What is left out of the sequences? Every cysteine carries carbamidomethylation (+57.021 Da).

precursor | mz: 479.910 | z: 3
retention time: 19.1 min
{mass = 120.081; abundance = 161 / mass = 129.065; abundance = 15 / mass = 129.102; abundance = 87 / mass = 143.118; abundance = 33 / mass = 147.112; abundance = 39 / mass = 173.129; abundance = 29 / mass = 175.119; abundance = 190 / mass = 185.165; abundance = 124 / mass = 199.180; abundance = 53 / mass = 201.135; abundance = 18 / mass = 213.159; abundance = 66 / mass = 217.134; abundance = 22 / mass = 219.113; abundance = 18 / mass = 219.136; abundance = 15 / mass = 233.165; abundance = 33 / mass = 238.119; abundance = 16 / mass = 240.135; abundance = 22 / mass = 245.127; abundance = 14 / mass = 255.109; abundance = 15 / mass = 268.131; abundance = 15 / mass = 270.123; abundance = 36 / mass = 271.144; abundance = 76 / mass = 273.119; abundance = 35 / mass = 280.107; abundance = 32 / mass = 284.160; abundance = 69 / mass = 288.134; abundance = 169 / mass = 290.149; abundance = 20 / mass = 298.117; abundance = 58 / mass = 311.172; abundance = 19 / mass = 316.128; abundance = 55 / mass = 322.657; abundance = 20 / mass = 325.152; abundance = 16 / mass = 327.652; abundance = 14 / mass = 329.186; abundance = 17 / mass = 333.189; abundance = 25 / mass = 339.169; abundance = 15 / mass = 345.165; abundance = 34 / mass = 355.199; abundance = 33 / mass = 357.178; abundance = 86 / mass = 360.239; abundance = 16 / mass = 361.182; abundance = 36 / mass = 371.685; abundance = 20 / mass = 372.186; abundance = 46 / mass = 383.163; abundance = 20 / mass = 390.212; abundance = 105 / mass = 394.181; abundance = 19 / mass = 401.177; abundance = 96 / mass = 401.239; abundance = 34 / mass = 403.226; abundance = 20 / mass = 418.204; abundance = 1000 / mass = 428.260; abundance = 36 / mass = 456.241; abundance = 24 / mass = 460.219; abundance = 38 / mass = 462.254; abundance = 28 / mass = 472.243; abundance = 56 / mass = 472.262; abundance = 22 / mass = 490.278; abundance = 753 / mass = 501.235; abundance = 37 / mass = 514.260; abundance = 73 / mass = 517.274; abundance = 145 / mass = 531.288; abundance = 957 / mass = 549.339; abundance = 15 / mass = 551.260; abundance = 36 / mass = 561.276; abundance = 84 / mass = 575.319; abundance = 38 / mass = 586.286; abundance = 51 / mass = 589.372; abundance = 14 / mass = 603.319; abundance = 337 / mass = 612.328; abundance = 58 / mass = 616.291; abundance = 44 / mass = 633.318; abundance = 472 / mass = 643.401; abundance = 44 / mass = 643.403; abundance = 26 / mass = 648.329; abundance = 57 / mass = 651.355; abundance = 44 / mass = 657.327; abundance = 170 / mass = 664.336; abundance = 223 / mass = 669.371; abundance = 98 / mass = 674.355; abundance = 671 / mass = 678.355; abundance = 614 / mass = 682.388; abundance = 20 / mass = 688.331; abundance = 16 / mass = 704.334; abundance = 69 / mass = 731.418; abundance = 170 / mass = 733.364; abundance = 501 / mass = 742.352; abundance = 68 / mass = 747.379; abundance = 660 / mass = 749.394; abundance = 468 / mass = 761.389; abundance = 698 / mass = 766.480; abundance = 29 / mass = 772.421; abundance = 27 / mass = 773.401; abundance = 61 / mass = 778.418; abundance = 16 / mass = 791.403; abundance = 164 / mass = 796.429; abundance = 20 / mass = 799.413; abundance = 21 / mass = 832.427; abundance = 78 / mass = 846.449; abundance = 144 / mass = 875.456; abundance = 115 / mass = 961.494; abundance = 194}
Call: MKETAQAFLGADR 0.99
PTMs: none
Chemical formula: C61H100N18O20S
Intensity explained: 33%
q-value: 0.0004
From protein: Uncharacterized protein (CHLRE_08g372100v5, A8JEU4)
Taxon: Chlamydomonas reinhardtii
Neutral mass: 1436.708 Da
Order not shown by the fragments: M1-A5
Peak identities:
120.081 → imm. F
175.119 → y1+
273.119 → y2-NH3+
290.149 → y2+
345.165 → b6++
357.178 → int. LGAD
361.182 → y3+
371.685 → b7-H2O++
372.186 → int. TAQA
401.177 → y4-NH3+
418.204 → y4+
514.260 → y5-NH3+
531.288 → y5+
561.276 → b5+
678.355 → y6+
742.352 → b7-H2O+
749.394 → y7+

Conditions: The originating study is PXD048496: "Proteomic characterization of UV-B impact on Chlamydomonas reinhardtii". Sample source (organism): Chlamydomonas reinhardtii. Proteins were proteolysed with trypsin. Mass spectrometer: Q Exactive HF.